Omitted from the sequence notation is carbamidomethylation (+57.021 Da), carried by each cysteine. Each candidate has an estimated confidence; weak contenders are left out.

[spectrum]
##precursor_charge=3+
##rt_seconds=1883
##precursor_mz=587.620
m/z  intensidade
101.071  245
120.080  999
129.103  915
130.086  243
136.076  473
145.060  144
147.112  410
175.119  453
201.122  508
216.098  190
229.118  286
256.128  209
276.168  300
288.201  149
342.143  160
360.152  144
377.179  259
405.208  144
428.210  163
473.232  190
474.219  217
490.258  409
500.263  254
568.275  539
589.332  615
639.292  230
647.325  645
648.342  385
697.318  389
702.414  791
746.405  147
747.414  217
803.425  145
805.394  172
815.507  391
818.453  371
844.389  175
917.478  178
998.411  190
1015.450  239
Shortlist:
1. M[+15.9949]RPVFVGNFEYETR	0.99
Formula: C79H117N21O23S; Bonds covered: 10 of 13; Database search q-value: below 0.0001; Observed mass: 1759.838 Da; Order not fixed by the main ion series: M1-V4
Interpreted peaks: 120.080: imm. F, 647.325: b5, 568.275: y4, 136.076: imm. Y, 175.119: y1, 697.318: y5, 276.168: y2, 500.263: b4, 1015.450: y8, 998.411: y8-NH3, 917.478: b8, 844.389: y6, 746.405: b6, 803.425: b7, 405.208: y3

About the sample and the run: The analysed material came from Arabidopsis thaliana. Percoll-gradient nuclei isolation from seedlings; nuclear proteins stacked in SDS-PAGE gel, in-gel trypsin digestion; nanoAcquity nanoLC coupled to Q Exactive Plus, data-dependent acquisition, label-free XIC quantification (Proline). Sample conditions: strain: Col-0; material: seedling nuclei; time: 15-day-old seedlings; medium: MS medium with 1% sucrose; extract: nuclear protein extract. Digestion of the proteins employed trypsin. These spectra were measured on Q Exactive Plus.